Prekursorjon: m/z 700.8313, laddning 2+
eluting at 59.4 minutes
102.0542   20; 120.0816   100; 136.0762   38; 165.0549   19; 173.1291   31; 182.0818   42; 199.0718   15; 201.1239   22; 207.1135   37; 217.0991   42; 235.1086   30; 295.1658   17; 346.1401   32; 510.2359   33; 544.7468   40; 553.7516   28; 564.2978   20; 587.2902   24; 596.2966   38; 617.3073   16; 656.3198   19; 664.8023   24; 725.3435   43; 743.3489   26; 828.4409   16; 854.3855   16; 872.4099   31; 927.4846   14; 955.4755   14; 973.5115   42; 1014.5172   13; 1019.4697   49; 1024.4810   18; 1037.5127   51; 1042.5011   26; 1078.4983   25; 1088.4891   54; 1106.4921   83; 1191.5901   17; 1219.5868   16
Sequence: FSEPRPTGM(ox)SLY, probability 99%
Modifications: oxidation on M9
Molecular formula: C62H93N15O20S
Monoisotopic mass: 1399.6442 Da
Error: +2.7 ppm
Measured neutral mass: 1399.648 Da
Peak labels:
102.0542,Imm-E
120.0816,Imm-F
136.0762,Imm-Y
173.1291,SL-CO internal
182.0818,y1
201.1239,SL internal
207.1135,a2
217.0991,b2-H2O
235.1086,b2
295.1658,y2
346.1401,b3-H2O
510.2359,b9²⁺
544.7468,b10-H2O²⁺
553.7516,b10²⁺
617.3073,b5
656.3198,PRPTGM(ox) internal
973.5115,y9-CH4SO
1019.4697,b9
1037.5127,y9
1042.5011,b10-CH4SO
1078.4983,a10
1088.4891,b10-H2O
1106.4921,b10
1191.5901,a11
1219.5868,b11

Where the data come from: The material is from Homo sapiens. Sample details: extract: MHC class I immunoprecipitated peptides. Digestion protocol: none (no protease). The experiment used orbitrap as its mass spectrometer.